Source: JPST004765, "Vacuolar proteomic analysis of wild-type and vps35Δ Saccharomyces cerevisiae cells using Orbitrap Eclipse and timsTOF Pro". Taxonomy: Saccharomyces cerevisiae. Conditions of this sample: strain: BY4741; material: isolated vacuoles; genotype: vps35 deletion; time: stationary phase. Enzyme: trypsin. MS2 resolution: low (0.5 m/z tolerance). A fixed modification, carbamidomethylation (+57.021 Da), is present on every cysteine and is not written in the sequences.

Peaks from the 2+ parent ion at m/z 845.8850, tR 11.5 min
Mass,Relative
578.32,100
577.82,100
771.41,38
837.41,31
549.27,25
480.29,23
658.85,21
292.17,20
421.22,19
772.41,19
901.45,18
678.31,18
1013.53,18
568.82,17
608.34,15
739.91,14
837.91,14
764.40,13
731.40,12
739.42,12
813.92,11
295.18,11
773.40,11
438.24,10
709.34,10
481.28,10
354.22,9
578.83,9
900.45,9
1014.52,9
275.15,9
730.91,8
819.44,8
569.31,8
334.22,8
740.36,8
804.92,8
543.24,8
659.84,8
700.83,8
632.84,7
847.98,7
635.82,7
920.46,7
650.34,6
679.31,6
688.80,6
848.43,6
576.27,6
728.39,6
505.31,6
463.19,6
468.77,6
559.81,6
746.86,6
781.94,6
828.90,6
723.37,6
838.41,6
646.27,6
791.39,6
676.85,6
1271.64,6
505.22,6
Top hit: YQEQELEYQSM[Oxidation]VK (confidence 99%)
Modified residues: oxidation on M11
Calculated mass: 1689.7556 Da
Explained intensity: 32%
Backbone bonds with an ion: 9 of 12
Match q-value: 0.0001
Species: Saccharomyces cerevisiae
Observed mass: 1689.755 Da
Order taken from the database: S10-K13
Peak annotations:
y6	771.41
b4	549.27
y4	480.29
b2	292.17
b3	421.22
y6 iso1	772.41
b5	678.31
y8	1013.53
y5	608.34
y12++	764.40
y4 iso1	481.28
y7	900.45
y8 iso1	1014.52
b2-NH3	275.15
y10++	635.82
b7	920.46
a5	650.34
b5 iso1	679.31
y4-NH3	463.19
b6	791.39